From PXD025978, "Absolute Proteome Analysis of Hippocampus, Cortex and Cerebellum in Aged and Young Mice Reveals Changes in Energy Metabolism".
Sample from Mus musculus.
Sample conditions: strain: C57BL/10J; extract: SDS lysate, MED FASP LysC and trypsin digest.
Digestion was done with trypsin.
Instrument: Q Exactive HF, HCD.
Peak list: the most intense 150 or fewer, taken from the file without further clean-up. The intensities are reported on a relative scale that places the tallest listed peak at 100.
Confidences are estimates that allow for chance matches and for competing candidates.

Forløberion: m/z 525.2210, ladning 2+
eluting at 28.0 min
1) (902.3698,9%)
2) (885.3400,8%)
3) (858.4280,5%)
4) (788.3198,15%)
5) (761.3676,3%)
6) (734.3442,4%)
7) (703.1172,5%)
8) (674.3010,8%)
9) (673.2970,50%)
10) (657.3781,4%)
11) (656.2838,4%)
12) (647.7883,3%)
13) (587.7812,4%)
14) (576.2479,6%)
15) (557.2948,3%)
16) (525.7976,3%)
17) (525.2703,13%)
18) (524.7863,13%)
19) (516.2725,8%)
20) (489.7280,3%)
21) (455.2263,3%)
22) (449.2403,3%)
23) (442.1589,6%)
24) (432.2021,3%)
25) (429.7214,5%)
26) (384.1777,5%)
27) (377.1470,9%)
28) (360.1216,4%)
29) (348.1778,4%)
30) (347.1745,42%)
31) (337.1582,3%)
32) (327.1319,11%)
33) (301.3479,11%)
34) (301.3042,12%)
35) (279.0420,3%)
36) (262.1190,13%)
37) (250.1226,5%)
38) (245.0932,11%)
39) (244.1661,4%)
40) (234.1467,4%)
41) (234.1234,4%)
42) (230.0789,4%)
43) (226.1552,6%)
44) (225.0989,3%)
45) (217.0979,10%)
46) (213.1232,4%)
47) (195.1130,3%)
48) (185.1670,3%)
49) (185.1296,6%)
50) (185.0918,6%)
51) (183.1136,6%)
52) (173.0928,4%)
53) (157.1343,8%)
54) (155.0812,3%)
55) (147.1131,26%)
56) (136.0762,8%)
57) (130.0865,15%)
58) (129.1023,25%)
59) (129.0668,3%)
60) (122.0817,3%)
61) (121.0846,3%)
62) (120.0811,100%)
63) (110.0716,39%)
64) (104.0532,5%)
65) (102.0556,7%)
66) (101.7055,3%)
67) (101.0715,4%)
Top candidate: FNDPNDPCK
Estimated probability: 99%
Chemical formula: C44H64N12O16S
Calculated monoisotopic mass: 1048.4284 Da
Precursor mass error: -0.9 ppm
Matched intensity: 59%
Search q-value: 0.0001
Source protein: ATP-dependent RNA helicase SUPV3L1, mitochondrial (Supv3l1, Q80YD1)
Measured neutral mass: 1048.427 Da
Ion assignments: {"120.0811": "imm. F", "121.0846": "imm. F iso1", "129.1023": "y1-H2O", "130.0865": "y1-NH3", "147.1131": "y1", "230.0789": "int. ND", "234.1234": "a2", "245.0932": "b2-NH3", "250.1226": "y2", "262.1190": "b2", "327.1319": "int. NDP", "337.1582": "y6²⁺", "347.1745": "y3", "348.1778": "y3 iso1", "360.1216": "b3-NH3", "377.1470": "b3", "442.1589": "int. DPND", "576.2479": "y5", "673.2970": "y6", "674.3010": "y6 iso1", "788.3198": "y7", "885.3400": "y8-NH3", "902.3698": "y8"}